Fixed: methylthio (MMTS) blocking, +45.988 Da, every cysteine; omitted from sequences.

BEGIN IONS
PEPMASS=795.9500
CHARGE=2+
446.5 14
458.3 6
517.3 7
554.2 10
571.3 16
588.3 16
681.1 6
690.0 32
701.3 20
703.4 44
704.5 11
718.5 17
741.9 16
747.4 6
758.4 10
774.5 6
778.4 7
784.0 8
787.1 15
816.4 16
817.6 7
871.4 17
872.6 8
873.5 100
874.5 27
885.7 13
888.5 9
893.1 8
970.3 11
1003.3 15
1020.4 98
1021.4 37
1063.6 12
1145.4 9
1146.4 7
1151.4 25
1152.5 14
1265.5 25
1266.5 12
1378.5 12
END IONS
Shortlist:
1. VLLNMFGIDAASIVK, probability 0.99
Modified residues: none; Formula: C73H123N17O20S; Calculated mass: 1589.8851 Da; Precursor error: +0.2 ppm; Explained intensity: 84%; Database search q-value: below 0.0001; Protein: transketolase (BEMITA_LOCUS270, A0A9N9ZYM0); Protein positions: 652-666; Protein's organism: Bemisia tabaci; Precursor neutral mass: 1589.885 Da; Residues whose order the peaks leave open: V1-L2, S12-K15
Fragment matches: 517.3: y5; 554.2: b5-NH3; 571.3: b5; 588.3: y6; 690.0: y13++; 701.3: b6-NH3; 703.4: y7; 704.5: y7 13C; 718.5: b6; 747.4: a7; 758.4: b7-NH3; 787.1: prec-H2O++; 816.4: y8; 817.6: y8 13C; 871.4: b8-NH3; 873.5: y9; 874.5: y9 13C; 888.5: b8; 1003.3: b9; 1020.4: y10; 1021.4: y10 13C; 1145.4: b11; 1146.4: b11 13C; 1151.4: y11; 1152.5: y11 13C; 1265.5: y12; 1266.5: y12 13C; 1378.5: y13

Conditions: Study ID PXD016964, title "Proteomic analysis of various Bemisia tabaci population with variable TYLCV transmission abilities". The sample originates from Bemisia tabaci. Sample conditions: material: whole adult insects; medium: cotton seedlings. The peptides result from digestion with trypsin. Acquisition was done on LTQ Orbitrap Velos. MS2 resolution: low (0.5 m/z tolerance).